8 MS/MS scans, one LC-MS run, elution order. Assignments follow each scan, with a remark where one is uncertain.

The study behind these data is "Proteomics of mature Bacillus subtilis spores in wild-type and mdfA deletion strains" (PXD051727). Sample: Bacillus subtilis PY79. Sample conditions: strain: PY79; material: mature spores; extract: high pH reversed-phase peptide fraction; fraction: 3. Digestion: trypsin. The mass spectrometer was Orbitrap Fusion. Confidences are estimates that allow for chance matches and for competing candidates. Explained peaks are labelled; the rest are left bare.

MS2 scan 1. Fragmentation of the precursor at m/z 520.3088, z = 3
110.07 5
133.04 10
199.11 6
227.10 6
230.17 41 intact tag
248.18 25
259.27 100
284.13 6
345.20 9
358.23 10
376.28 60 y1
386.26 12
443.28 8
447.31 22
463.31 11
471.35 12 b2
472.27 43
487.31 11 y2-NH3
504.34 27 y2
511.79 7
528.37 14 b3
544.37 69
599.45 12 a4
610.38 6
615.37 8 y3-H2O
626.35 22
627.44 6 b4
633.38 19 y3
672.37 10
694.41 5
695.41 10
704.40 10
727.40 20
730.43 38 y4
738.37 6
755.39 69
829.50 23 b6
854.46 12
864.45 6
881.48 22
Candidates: {"LK(tmt)GVSDPEQK(tmt)": "high, 99%"}
Calculated mass: 1557.9132 Da | Mass error: -5.5 ppm | Neutral mass: 1557.905 Da

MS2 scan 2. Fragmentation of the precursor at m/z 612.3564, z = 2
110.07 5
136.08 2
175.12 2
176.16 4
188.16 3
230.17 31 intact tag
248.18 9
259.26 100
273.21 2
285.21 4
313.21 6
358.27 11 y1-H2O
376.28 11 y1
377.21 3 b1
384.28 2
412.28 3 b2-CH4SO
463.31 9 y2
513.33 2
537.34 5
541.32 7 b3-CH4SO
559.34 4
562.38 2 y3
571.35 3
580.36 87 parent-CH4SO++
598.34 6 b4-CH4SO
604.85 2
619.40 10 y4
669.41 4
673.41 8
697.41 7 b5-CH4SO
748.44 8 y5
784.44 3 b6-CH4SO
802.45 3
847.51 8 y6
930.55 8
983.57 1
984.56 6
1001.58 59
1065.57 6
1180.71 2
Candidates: {"(tmt)-M(ox)VEGVSK(tmt)": "fairly high, 90%"}
Calculated mass: 1222.6997 Da | Mass error: -1.2 ppm | Neutral mass: 1222.698 Da

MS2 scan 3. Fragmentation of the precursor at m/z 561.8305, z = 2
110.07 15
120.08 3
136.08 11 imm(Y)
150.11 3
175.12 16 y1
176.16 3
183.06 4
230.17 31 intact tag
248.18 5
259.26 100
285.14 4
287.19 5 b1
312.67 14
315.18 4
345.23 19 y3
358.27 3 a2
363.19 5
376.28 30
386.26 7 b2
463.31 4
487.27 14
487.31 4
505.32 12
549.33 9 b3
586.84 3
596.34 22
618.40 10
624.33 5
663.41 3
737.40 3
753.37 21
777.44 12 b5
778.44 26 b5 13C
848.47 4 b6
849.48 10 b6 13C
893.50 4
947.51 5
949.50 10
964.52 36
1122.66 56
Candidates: {"(tmt)-GVYLDAVR isolated at M+1": "high, 99%"}
Calculated mass: 1120.6443 Da | Neutral mass: 1121.646 Da (M+1 peak)

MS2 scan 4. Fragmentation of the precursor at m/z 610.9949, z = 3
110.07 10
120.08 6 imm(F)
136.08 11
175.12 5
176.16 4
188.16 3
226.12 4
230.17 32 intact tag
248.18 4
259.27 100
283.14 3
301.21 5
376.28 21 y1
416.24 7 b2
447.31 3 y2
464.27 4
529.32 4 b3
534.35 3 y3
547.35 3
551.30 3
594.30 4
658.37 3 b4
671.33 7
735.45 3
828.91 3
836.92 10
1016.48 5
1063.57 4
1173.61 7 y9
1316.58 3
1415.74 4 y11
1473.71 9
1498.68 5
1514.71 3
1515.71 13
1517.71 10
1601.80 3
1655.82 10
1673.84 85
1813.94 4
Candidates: {"(tmt)-GELEGINFGESAK(tmt) with a sodium ion in place of a proton (+21.982 Da); the site is not settled": "low, 40%"}
Neutral mass: 1829.963 Da

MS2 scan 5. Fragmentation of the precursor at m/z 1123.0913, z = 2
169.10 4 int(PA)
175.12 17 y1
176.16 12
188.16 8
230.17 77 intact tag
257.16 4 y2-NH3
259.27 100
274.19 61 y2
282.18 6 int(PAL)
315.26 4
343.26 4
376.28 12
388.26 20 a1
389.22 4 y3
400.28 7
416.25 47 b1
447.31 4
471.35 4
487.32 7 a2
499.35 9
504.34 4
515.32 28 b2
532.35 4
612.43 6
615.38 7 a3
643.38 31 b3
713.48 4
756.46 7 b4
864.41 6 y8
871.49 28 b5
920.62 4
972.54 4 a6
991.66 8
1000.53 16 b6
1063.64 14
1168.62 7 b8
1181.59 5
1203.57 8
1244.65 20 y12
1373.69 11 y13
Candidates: {"(tmt)-WVQIDEPALVTASSEDVR isolated at M+1": "high, 99%"}
Calculated mass: 2243.1637 Da | Neutral mass: 2244.168 Da (M+1 peak)

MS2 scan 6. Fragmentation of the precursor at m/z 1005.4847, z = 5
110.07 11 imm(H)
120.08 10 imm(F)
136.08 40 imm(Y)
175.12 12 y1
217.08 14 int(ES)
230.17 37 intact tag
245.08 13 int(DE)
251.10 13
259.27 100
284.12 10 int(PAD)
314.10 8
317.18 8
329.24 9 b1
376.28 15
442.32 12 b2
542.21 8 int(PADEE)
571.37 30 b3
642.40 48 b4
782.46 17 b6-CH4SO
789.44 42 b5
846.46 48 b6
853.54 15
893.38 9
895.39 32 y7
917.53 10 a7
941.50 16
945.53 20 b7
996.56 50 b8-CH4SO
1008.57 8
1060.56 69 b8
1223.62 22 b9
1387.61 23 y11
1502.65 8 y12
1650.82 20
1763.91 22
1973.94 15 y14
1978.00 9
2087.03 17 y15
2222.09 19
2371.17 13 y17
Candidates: {"(tmt)-VLEAM(ox)GVDYIDESEVLTPADEEFHLNK(tmt)N(deam)EYTVPFVC(cam)GC(cam)R isolated at M+2": "fairly high, 85%"}
Calculated mass: 5020.3862 Da | Neutral mass: 5022.387 Da (M+2 peak)

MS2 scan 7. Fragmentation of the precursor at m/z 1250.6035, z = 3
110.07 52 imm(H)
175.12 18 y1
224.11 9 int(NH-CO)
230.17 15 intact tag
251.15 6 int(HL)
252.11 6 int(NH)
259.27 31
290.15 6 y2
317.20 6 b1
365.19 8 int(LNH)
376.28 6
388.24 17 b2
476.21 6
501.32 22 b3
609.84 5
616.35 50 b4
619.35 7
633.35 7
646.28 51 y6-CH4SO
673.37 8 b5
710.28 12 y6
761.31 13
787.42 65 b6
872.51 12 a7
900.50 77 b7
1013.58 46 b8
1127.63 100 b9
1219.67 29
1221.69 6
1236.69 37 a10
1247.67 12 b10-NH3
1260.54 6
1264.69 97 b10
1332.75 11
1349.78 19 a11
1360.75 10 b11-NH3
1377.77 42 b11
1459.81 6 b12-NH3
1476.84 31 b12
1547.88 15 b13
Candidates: {"(tmt)-SALDGNLLNHLVAFENYPLDQELENGSM(ox)EDR isolated at M+1": "low, 55%", "(tmt)-SALDGNLLNHLVAFENYPLDQELEN(deam)GSM(ox)EDR": "very low, 35%", "(tmt)-SALDGNLLNHLVAFEN(deam)YPLDQELENGSM(ox)EDR": "very low, 5%"}
Deamidation and a 13C precursor both add about 1 Da.
Neutral mass: 3748.789 Da (M+1 peak)

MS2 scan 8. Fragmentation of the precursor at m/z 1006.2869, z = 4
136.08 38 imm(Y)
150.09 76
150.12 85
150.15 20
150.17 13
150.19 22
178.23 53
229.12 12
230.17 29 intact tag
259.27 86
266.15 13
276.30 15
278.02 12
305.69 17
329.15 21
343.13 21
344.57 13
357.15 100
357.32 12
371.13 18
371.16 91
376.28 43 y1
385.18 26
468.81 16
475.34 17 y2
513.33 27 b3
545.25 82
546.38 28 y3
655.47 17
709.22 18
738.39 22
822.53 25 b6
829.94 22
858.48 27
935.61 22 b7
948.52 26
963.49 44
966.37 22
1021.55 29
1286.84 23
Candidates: {"(tmt)-SPVPIVLAASVEEQEETPSVAIDYEQAIYDAVK(tmt) isolated at M+3": "low, 55%"}
Neutral mass: 4021.118 Da (M+3 peak)